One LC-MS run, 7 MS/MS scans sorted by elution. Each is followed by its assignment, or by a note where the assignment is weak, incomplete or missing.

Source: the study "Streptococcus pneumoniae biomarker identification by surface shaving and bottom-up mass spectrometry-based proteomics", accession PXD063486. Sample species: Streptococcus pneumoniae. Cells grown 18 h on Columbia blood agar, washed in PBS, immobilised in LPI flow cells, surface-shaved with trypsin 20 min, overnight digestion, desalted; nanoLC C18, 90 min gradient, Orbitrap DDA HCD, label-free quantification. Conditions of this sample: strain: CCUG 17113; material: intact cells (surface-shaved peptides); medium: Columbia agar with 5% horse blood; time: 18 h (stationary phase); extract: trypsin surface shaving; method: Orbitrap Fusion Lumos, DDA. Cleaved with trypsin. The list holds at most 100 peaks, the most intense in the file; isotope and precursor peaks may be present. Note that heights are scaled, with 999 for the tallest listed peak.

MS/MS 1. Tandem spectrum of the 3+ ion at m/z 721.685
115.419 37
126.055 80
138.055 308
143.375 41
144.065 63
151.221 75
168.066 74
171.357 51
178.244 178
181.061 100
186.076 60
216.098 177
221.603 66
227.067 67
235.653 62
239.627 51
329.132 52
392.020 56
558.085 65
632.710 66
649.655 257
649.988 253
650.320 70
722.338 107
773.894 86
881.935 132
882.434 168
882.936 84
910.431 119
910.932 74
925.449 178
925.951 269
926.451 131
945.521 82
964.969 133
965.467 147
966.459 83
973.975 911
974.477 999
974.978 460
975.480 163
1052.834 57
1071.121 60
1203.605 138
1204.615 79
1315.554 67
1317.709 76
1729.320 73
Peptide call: SQPSSETELSGNKQEQERK picked at isotope +1
Probability correct: 90%
Modifications: none
Measured neutral mass: 2162.033 Da (M+1 peak)
Explained peaks:
| m/z | ion |
|---|---|
| 216.098 | b2 |
| 649.655 | y17+++ |
| 649.988 | y17+++ iso1 |
| 650.320 | y17+++ iso2 |
| 773.894 | y13++ |
| 881.935 | y15++ |
| 882.434 | y15++ iso1 |
| 882.936 | y15++ iso2 |
| 925.449 | y16++ |
| 925.951 | y16++ iso1 |
| 926.451 | y16++ iso2 |
| 945.521 | y7 |
| 964.969 | y17-H2O++ |
| 965.467 | y17-H2O++ iso1 |
| 973.975 | y17++ |
| 974.477 | y17++ iso1 |
| 974.978 | y17++ iso2 |
| 975.480 | y17++ iso3 |
| 1203.605 | y10 |
| 1204.615 | y10 iso1 |

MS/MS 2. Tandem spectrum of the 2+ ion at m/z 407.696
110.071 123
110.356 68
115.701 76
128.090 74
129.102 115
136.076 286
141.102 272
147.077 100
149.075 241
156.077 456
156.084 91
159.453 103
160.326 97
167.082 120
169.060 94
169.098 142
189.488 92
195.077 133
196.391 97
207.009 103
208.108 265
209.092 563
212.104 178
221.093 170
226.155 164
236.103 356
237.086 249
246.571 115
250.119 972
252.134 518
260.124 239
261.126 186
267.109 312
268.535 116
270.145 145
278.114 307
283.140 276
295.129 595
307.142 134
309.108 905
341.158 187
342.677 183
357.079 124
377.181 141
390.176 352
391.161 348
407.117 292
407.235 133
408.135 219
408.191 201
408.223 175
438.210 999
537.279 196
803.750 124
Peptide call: NYVPGQH
Probability correct: 90%
Modifications: none
Organism: Streptococcus pneumoniae
Measured neutral mass: 813.377 Da
Explained peaks:
| m/z | ion |
|---|---|
| 110.071 | H immonium |
| 136.076 | Y immonium |
| 156.077 | y1 |
| 250.119 | a2 |
| 267.109 | y2-NH3 |
| 278.114 | b2 |
| 283.140 | int. PGQ |
| 341.158 | y3 |
| 377.181 | b3 |
| 438.210 | y4 |
| 537.279 | y5 |

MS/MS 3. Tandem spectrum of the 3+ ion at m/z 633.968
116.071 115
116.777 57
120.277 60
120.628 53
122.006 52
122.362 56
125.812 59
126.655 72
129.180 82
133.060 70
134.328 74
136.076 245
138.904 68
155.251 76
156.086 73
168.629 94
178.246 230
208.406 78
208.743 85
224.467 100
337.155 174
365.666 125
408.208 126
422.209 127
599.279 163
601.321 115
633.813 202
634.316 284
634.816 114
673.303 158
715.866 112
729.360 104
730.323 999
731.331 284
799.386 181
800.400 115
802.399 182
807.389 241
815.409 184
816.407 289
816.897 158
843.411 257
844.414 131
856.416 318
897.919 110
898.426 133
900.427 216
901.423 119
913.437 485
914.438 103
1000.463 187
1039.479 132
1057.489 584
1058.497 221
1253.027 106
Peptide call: unknown
Measured neutral mass: 1898.882 Da

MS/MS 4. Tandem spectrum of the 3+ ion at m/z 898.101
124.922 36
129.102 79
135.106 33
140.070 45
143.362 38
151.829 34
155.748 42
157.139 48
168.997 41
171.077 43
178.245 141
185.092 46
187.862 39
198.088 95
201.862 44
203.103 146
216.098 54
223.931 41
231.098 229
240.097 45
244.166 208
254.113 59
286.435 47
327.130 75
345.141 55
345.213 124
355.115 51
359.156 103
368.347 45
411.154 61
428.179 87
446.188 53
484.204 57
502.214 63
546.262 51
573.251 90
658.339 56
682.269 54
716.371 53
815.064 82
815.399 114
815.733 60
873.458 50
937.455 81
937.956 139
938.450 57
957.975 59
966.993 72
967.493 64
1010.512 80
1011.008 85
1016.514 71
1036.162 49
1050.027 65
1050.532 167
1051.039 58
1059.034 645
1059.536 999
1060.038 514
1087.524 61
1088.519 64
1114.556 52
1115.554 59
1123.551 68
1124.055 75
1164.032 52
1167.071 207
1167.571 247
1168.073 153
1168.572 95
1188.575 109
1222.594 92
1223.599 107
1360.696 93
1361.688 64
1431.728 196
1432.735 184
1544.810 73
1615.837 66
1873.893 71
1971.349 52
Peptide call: TEQSEPSSTEAIASEKKEDEAVTPK picked at isotope +1
Probability correct: 99%
Modifications: none
Measured neutral mass: 2691.281 Da (M+1 peak)
Explained peaks:
| m/z | ion |
|---|---|
| 129.102 | y1-H2O |
| 185.092 | int. PS |
| 198.088 | int. QS-H2O |
| 203.103 | a2 |
| 216.098 | int. QS |
| 231.098 | b2 |
| 244.166 | y2 |
| 327.130 | int. EQS-H2O |
| 345.141 | int. EQS |
| 345.213 | y3 |
| 359.156 | b3 |
| 428.179 | b4-H2O |
| 446.188 | b4 |
| 502.214 | int. KEDE |
| 573.251 | int. PSSTEA |
| 716.371 | y13++ |
| 966.993 | y18++ |
| 967.493 | y18++ iso1 |
| 1010.512 | y19++ |
| 1011.008 | y19++ iso1 |
| 1050.027 | y20-H2O++ |
| 1050.532 | y20-H2O++ iso1 |
| 1051.039 | y20-H2O++ iso2 |
| 1059.034 | y20++ |
| 1059.536 | y20++ iso1 |
| 1060.038 | y20++ iso2 |
| 1114.556 | y21-H2O++ |
| 1123.551 | y21++ |
| 1124.055 | y21++ iso1 |
| 1167.071 | y22++ |
| 1167.571 | y22++ iso1 |
| 1168.073 | y22++ iso2 |
| 1168.572 | y22++ iso3 |
| 1222.594 | y23-NH3++ |
| 1360.696 | y12 |
| 1361.688 | y12 iso1 |
| 1431.728 | y13 |
| 1432.735 | y13 iso1 |
| 1544.810 | y14 |

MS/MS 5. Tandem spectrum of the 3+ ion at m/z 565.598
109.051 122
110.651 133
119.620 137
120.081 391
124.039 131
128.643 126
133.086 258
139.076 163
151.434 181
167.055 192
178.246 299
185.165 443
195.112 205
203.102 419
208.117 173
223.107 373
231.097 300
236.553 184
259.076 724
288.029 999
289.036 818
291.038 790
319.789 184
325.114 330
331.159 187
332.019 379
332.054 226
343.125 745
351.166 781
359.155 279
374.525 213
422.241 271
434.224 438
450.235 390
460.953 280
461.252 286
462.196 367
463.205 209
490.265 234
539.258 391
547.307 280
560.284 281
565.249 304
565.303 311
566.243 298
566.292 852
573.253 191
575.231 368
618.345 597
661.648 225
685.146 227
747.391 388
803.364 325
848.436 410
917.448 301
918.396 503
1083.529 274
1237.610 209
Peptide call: TEQSEPSSTEAIASEK picked at isotope +1
Probability correct: 99%
Modifications: none
Measured neutral mass: 1693.772 Da (M+1 peak)
Explained peaks:
| m/z | ion |
|---|---|
| 203.102 | a2 |
| 231.097 | b2 |
| 331.159 | a3 |
| 359.155 | b3 |
| 434.224 | y4 |
| 547.307 | y5 |
| 560.284 | y11++ |
| 573.253 | int. PSSTEA |
| 575.231 | b5 |
| 618.345 | y6 |
| 747.391 | y7 |
| 848.436 | y8 |
| 917.448 | y9-H2O |

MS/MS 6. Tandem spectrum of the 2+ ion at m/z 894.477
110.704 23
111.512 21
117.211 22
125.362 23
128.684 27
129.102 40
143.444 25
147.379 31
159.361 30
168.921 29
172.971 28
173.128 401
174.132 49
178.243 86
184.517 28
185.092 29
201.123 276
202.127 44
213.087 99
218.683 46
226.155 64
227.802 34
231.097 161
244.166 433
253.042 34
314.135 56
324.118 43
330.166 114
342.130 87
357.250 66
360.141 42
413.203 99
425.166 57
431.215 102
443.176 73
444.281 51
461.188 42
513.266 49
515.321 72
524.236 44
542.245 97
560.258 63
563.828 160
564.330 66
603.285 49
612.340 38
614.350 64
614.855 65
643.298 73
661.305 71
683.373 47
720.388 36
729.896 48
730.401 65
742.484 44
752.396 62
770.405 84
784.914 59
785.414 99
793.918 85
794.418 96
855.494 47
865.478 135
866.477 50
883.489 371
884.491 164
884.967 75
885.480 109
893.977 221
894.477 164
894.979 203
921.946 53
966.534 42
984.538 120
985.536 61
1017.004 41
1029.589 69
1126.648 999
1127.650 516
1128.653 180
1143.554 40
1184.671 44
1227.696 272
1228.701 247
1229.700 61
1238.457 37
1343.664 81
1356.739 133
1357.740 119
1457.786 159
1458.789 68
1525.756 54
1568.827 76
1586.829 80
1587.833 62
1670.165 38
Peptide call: TVETETPATDKVASLPK picked at isotope +1
Probability correct: 99%
Modifications: none
Organism: Streptococcus pneumoniae
Measured neutral mass: 1786.939 Da (M+1 peak)
Explained peaks:
| m/z | ion |
|---|---|
| 129.102 | y1-H2O |
| 173.128 | a2 |
| 174.132 | a2 iso1 |
| 201.123 | b2 |
| 202.127 | b2 iso1 |
| 213.087 | int. ET-H2O |
| 226.155 | y2-H2O |
| 231.097 | int. ET |
| 244.166 | y2 |
| 330.166 | b3 |
| 342.130 | int. ETE-H2O |
| 357.250 | y3 |
| 360.141 | int. ETE |
| 413.203 | b4-H2O |
| 431.215 | b4 |
| 444.281 | y4 |
| 461.188 | int. ETET |
| 513.266 | int. PATDK |
| 515.321 | y5 |
| 542.245 | b5-H2O |
| 560.258 | b5 |
| 563.828 | y11++ |
| 564.330 | y11++ iso1 |
| 612.340 | int. PATDKV |
| 614.350 | y12++ |
| 614.855 | y12++ iso1 |
| 643.298 | b6-H2O |
| 661.305 | b6 |
| 720.388 | y14-H2O++ |
| 742.484 | y7 |
| 784.914 | y15-H2O++ |
| 785.414 | y15-H2O++ iso1 |
| 793.918 | y15++ |
| 794.418 | y15++ iso1 |
| 884.967 | precursor-H2O++ |
| 893.977 | precursor++ |
| 894.477 | precursor++ iso1 |
| 894.979 | precursor++ iso2 |
| 1029.589 | y10 |
| 1126.648 | y11 |
| 1127.650 | y11 iso1 |
| 1128.653 | y11 iso2 |
| 1227.696 | y12 |
| 1228.701 | y12 iso1 |
| 1229.700 | y12 iso2 |
| 1343.664 | b13 |
| 1356.739 | y13 |
| 1357.740 | y13 iso1 |
| 1457.786 | y14 |
| 1458.789 | y14 iso1 |
| 1568.827 | y15-H2O |
| 1586.829 | y15 |
| 1587.833 | y15 iso1 |

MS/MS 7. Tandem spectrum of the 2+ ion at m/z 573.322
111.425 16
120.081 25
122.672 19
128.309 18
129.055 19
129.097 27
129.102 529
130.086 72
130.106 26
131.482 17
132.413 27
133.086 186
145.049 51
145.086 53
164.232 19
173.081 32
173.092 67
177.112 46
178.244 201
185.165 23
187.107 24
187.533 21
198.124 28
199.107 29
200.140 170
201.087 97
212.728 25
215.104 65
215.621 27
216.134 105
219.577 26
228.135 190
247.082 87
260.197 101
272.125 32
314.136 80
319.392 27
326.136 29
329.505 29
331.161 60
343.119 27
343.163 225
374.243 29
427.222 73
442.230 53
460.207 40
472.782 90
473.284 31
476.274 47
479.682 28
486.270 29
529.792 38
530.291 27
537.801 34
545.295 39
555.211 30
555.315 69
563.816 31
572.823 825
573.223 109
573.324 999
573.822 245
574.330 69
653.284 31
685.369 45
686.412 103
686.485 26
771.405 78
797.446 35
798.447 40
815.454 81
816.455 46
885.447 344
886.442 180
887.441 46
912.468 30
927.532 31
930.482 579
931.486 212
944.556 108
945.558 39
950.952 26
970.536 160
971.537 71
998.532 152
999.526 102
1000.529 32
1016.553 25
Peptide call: AEATRLENIK picked at isotope +1
Probability correct: 98%
Modifications: none
Measured neutral mass: 1144.629 Da (M+1 peak)
Explained peaks:
| m/z | ion |
|---|---|
| 129.102 | y1-H2O |
| 130.086 | y1-NH3 |
| 130.106 | y1-H2O iso1 |
| 173.092 | a2 |
| 201.087 | b2 |
| 260.197 | y2 |
| 272.125 | b3 |
| 374.243 | y3 |
| 472.782 | y8++ |
| 473.284 | y8++ iso1 |
| 563.816 | precursor-H2O++ |
| 572.823 | precursor++ |
| 573.324 | precursor++ iso1 |
| 573.822 | precursor++ iso2 |
| 771.405 | b7 |
| 885.447 | b8 |
| 927.532 | y8-NH3 |
| 944.556 | y8 |
| 945.558 | y8 iso1 |
| 970.536 | a9 |
| 971.537 | a9 iso1 |
| 998.532 | b9 |
| 999.526 | b9 iso1 |
| 1000.529 | b9 iso2 |